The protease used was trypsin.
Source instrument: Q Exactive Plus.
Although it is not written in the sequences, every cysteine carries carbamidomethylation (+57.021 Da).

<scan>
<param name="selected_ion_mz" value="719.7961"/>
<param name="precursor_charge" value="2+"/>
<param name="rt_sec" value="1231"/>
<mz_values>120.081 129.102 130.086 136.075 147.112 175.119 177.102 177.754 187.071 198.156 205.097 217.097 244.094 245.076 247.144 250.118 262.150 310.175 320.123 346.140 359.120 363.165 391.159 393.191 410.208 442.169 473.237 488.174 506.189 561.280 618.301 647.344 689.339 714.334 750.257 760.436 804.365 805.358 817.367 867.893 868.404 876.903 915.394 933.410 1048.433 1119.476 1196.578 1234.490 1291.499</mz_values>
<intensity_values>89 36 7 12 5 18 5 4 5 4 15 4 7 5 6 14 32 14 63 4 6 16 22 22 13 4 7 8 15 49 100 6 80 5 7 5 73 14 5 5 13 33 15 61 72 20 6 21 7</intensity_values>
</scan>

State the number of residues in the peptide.
It has 14 residues.

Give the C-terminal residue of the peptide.
R, that is, arginine.

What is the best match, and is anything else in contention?
FGDADEDAGPAMSR (confidence 99%)

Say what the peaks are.
- 175.119: y1
- 262.150: y2
- 393.191: y3
- 561.280: y5
- 618.301: y6
- 689.339: y7
- 804.365: y8
- 933.410: y9
- 1048.433: y10
- 1119.476: y11
- 1234.490: y12
- 205.097: b2
- 320.123: b3
- 391.159: b4
- 506.189: b5
- 750.257: b7
- 915.394: y9-18
- 488.174: b5-18
- 177.102: a2
- 363.165: a4
- 187.071: int DA
- 244.094: int GDA
- 245.076: int DE
- 359.120: int GDAD
- 120.081: F immonium

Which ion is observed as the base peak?
The peak at m/z 618.301 is assigned to y6, which represents the last 6 residues (GPAMSR), charge 1+.

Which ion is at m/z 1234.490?
You are looking at y12 at m/z 1234.490, which corresponds to the last 12 residues (DADEDAGPAMSR), charge 1+.